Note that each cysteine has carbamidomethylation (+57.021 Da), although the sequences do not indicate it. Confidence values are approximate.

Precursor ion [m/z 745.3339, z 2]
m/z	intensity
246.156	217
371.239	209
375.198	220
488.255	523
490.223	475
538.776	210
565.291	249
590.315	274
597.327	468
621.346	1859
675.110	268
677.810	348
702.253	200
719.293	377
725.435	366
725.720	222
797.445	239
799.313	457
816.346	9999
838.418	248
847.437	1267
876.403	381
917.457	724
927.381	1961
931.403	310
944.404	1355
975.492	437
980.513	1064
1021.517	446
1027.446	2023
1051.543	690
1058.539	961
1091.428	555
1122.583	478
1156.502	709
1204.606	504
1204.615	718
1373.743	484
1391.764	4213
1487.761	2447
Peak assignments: 246.156 [y2 +AR], 375.198 [y3 +E], 490.223 [y4 +D], 719.293 [y6 +ND], 816.346 [y7 +P], 944.404 [y8 +Q], 799.313 [y7-NH3], 927.381 [y8-NH3], 1027.446 [y9-CH4SO]
Proposed peptide: VGLEM(+15.99)QPNDDEAR (high)
Calculated monoisotopic mass: 1488.6515 Da
Error: +1.2 ppm
Bonds covered: 6 of 12
Protein match: Photosystem-II repair protein (REP27, A1YSB4)
Location: 84-96
Organism: Chlamydomonas reinhardtii
Order not shown by the fragments: V1-M5, N8-D9, A12-R13

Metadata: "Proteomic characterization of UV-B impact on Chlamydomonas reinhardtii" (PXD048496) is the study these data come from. Biological source: Chlamydomonas reinhardtii. Enzyme: trypsin. The instrument used was Q Exactive HF.